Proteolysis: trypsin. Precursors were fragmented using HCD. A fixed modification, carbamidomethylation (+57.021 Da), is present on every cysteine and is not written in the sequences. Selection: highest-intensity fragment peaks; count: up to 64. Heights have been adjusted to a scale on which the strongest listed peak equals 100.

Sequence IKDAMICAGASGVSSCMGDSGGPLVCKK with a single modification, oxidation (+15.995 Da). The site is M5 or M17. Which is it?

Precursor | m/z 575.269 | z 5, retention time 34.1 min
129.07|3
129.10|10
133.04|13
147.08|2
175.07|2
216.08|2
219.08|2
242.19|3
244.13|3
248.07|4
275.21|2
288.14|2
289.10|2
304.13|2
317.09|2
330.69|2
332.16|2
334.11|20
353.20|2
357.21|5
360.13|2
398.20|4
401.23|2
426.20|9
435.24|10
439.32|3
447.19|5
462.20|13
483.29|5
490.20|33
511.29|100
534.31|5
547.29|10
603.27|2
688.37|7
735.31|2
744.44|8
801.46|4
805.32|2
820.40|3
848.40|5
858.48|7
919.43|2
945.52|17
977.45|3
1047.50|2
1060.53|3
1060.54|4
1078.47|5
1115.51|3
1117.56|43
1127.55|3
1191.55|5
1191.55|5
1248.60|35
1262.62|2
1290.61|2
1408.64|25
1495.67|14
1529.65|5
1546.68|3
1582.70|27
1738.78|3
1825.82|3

The modification lies on M5, hence IKDAM(ox)ICAGASGVSSCMGDSGGPLVCKK. Putting the modification on M5 matches y12 at 1248.60, y13 at 1408.64 and y15 at 1582.70; putting it on M17 does not.

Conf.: high, 99%
Assignments: 129.07 [internal-AG], 129.10 [y1-H2O], 133.04 [imm C(cam)], 147.08 [internal-SS-CO], 175.07 [internal-SS], 219.08 [internal-AM(ox)], 242.19 [b2], 244.13 [internal-KD], 248.07 [internal-SC], 275.21 [y2], 288.14 [b5^2], 289.10 [internal-CAG], 332.16 [internal-AM(ox)I], 334.11 [internal-DAM(ox)], 357.21 [b3], 360.13 [internal-CAGA], 401.23 [y7^2], 435.24 [y3], 462.20 [internal-KDAM(ox)], 511.29 [b5-CH4SO], 534.31 [y4], 688.37 [b6], 744.44 [y6], 801.46 [y7], 820.40 [a7], 848.40 [b7], 858.48 [y8], 919.43 [b8], 945.52 [y9], 1047.50 [b10], 1060.54 [y10], 1117.56 [y11], 1127.55 [b12-CH4SO], 1191.55 [b12], 1248.60 [y12], 1262.62 [a13], 1290.61 [b13], 1408.64 [y13], 1495.67 [y14], 1582.70 [y15], 1738.78 [y17], 1825.82 [y18]